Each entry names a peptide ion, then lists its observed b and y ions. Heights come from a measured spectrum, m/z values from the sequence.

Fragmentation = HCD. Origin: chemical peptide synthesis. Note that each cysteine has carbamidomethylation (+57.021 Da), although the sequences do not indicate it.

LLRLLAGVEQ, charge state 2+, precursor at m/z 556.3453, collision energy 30
[147.076,100%] [y1]
[227.175,3%] [b2]
[276.119,28%] [y2]
[369.255,3%] [b7 2+]
[375.187,2%] [y3]
[383.277,7%] [b3]
[418.789,3%] [b8 2+]
[432.209,4%] [y4]
[483.311,2%] [b9 2+]
[496.361,4%] [b4]
[503.246,6%] [y5]
[609.445,20%] [b5]
[680.482,25%] [b6]
[737.503,37%] [b7]
[836.572,93%] [b8]
[885.515,5%] [y8]
[965.614,85%] [b9]

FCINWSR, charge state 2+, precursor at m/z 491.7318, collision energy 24
[175.119,3%] [y1]
[262.151,8%] [y2]
[308.106,53%] [b2]
[418.198,18%] [y6 2+]
[421.190,5%] [b3]
[448.230,10%] [y3]
[535.233,2%] [b4]
[562.273,43%] [y4]
[675.357,100%] [y5]
[835.388,23%] [y6]

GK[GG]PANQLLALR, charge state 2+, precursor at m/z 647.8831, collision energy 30
[175.119,4%] [y1]
[300.167,18%] [b2]
[359.240,5%] [y3]
[472.324,3%] [y4]
[498.303,26%] [y9 2+]
[585.408,2%] [y5]
[713.467,3%] [y6]
[827.510,7%] [y7]
[898.547,5%] [y8]
[995.600,100%] [y9]

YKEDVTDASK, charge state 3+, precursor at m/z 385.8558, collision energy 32
[147.113,48%] [y1]
[234.145,91%] [y2]
[261.132,6%] [y5 2+]
[268.621,21%] [b4 2+]
[292.166,28%] [b2]
[305.182,81%] [y3]
[368.679,3%] [b6 2+]
[420.209,100%] [y4]
[421.208,34%] [b3]
[496.748,2%] [y9 2+]
[521.257,75%] [y5]
[536.235,57%] [b4]
[620.325,3%] [y6]
[635.304,14%] [b5]
[735.352,3%] [y7]
[736.351,2%] [b6]
[864.395,3%] [y8]

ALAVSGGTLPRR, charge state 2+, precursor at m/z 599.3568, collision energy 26
[175.119,55%] [y1]
[185.128,44%] [b2]
[256.166,100%] [b3]
[355.234,17%] [b4]
[422.243,15%] [y8 2+]
[471.778,28%] [y9 2+]
[507.296,77%] [y10 2+]
[563.838,12%] [y11 2+]
[756.448,41%] [y7]
[843.480,81%] [y8]
[942.548,16%] [y9]
[1023.595,38%] [b11]

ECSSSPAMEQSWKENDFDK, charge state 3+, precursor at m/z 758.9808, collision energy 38
[147.113,100%] [y1]
[262.140,79%] [y2]
[290.081,52%] [b2]
[409.208,68%] [y3]
[524.235,29%] [y4]
[638.278,61%] [y5]
[713.318,16%] [y11 2+]
[767.321,92%] [y6]
[778.838,48%] [y12 2+]
[814.357,23%] [y13 2+]
[862.883,60%] [y14 2+]
[895.416,81%] [y7]
[906.399,11%] [y15 2+]
[1081.495,42%] [y8]
[1168.527,56%] [y9]
[1296.585,21%] [y10]
[1425.628,24%] [y11]

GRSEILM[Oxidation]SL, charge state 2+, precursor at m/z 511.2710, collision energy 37
[132.102,35%] [y1]
[214.130,6%] [b2]
[219.134,38%] [y2]
[301.162,4%] [b3]
[328.690,3%] [b6 2+]
[366.169,4%] [y3]
[402.208,11%] [b7 2+]
[430.204,63%] [b4]
[543.289,75%] [b5]
[656.373,100%] [b6]
[803.408,18%] [b7]
[890.440,3%] [b8]

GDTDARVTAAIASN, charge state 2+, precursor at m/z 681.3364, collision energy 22
[133.061,16%] [y1]
[220.093,43%] [y2]
[274.103,15%] [b3]
[291.130,66%] [y3]
[389.130,2%] [b4]
[404.214,16%] [y4]
[444.215,4%] [b9 2+]
[460.167,1%] [b5]
[475.251,7%] [y5]
[479.733,58%] [b10 2+]
[536.275,97%] [b11 2+]
[546.288,3%] [y6]
[571.794,94%] [b12 2+]
[615.310,47%] [b13 2+]
[616.269,7%] [b6]
[647.336,2%] [y7]
[715.337,8%] [b7]
[816.385,14%] [b8]
[887.422,21%] [b9]
[958.459,77%] [b10]
[1071.543,100%] [b11]
[1142.580,47%] [b12]
[1229.612,4%] [b13]

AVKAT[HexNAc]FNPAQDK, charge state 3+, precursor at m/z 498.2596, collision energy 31
[147.113,13%] [y1]
[171.113,19%] [b2]
[262.140,25%] [y2]
[279.648,9%] [y5 2+]
[299.208,12%] [b3]
[370.245,48%] [b4]
[390.198,16%] [y3]
[461.235,10%] [y4]
[552.290,11%] [b9 2+]
[558.288,100%] [y5]
[672.331,31%] [y6]
[819.400,43%] [y7]

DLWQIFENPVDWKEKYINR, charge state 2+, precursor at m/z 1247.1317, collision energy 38
[175.119,27%] [y1]
[229.118,31%] [b2]
[289.162,21%] [y2]
[402.246,24%] [y3]
[415.198,90%] [b3]
[543.256,65%] [b4]
[565.309,39%] [y4]
[626.328,10%] [y9 2+]
[656.340,23%] [b5]
[675.862,3%] [y10 2+]
[693.404,52%] [y5]
[724.388,19%] [y11 2+]
[781.410,6%] [y12 2+]
[803.409,3%] [b6]
[822.447,31%] [y6]
[919.465,5%] [y14 2+]
[932.451,3%] [b7]
[950.542,27%] [y7]
[1136.621,100%] [y8]
[1251.648,23%] [y9]
[1350.716,3%] [y10]
[1447.769,32%] [y11]
[1561.812,6%] [y12]